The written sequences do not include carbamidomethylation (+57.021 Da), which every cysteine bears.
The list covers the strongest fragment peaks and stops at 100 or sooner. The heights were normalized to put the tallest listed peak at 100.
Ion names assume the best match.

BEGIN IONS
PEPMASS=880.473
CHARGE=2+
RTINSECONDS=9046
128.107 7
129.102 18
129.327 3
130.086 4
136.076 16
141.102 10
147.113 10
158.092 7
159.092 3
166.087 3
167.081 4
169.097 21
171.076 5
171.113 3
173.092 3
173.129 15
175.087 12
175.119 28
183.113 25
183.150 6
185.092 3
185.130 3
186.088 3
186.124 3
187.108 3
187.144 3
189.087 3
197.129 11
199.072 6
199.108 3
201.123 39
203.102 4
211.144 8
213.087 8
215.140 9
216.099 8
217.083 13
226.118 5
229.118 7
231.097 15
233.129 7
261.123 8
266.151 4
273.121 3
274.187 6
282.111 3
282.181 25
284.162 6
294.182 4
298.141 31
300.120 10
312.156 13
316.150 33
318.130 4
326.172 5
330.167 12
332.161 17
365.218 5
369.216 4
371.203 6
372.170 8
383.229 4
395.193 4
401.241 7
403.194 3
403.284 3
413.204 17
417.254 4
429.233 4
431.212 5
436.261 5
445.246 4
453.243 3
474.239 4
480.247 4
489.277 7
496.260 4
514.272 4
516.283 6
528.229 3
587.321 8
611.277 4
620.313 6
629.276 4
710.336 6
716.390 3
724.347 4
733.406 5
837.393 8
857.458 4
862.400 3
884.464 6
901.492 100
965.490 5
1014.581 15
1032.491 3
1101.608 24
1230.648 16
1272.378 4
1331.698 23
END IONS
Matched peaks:
ion	m/z
y1 +R	175.119
y2 +V	274.187
y4 +TN	489.277
y5 +M	620.313
y6 +L	733.406
y8 +PA	901.492
y9 +L	1014.581
y10 +S	1101.608
y11 +E	1230.648
y12 +T	1331.698
b2 +VT	201.123
b3 +D	316.150
b4 +I	429.233
y1-NH3	158.092
y3-NH3	371.203
y8-NH3	884.464
b2-H2O	183.113
b3-H2O	298.141
a2	173.129
a4	401.241
int(PA-CO)	141.102
int(PA)	169.097
int(LP-CO)	183.150
int(AL)	185.130
int(IT-CO)	187.144
int(TD-CO)	189.087
int(IT-H2O)	197.129
int(TD-H2O)	199.072
int(TE-CO)	203.102
int(LP)	211.144
int(TE-H2O)	213.087
int(IT)	215.140
int(TN)	216.099
int(TD)	217.083
int(DI)	229.118
int(TE)	231.097
int(LPA)	282.181
int(TES-H2O)	300.120
int(TDI-H2O)	312.156
int(TES)	318.130
int(TDI)	330.167
int(SLPA)	369.216
int(TDIT)	431.212
int(PALMT)	514.272
Top candidate: VTDITESLPALMTNVR
Estimated confidence: high, 99%
Other candidates: n/a
Intensity explained: 67% | Backbone bonds with an ion: 12 of 15 | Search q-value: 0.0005

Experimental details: The sample is from Chlamydomonas reinhardtii. Recorded for this sample: strain: M32; genotype: wild type; material: isolated cilia. Proteins were proteolysed with trypsin. How were the spectra acquired? On Q Exactive HF, using HCD.